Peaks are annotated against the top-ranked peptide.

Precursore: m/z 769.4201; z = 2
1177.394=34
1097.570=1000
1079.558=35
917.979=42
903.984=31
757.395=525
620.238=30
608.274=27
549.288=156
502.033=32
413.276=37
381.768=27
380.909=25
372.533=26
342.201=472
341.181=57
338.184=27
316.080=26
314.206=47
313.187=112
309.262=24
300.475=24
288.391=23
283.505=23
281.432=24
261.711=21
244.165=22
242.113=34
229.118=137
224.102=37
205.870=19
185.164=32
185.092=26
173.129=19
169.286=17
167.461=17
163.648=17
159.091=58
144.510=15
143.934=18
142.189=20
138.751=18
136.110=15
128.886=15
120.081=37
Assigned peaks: {"int PS": 185.09, "int PSG-H2O": 224.10, "b(2)": 229.12, "int PSG": 242.11, "a(3)": 314.21, "int VPSG": 341.18, "b(3)": 342.20, "y(12)++": 549.29, "y(8)": 757.40, "y(12)-H2O": 1079.56, "y(12)": 1097.57}
ID: LDLVPSGVPNGTAAAR, 90%
Elemental formula: C66H112N20O22
Precursor mass error: -0.2 ppm
Intensity explained: 73%
Cleavages seen: 4 of 15
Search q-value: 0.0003
Protein: Fe-S cluster assembly transcriptional regulator IscR (THSYN_26395, A0A2K8UF29)
Position in protein: 150-165
Order not fixed by the main ion series: L1-D2, P5-V8, P9-R16

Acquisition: Sample origin: Candidatus Thiodictyon syntrophicum str. Cad16. Sample conditions: strain: Cad16T; genome: GCA_002813775.1; material: cells from in situ dialysis bag culture; medium: autotrophic Pfennig's medium II; setting: Lake Cadagno chemocline, in situ. Cleavage enzyme: trypsin. Instrument and fragmentation method: Q Exactive, HCD.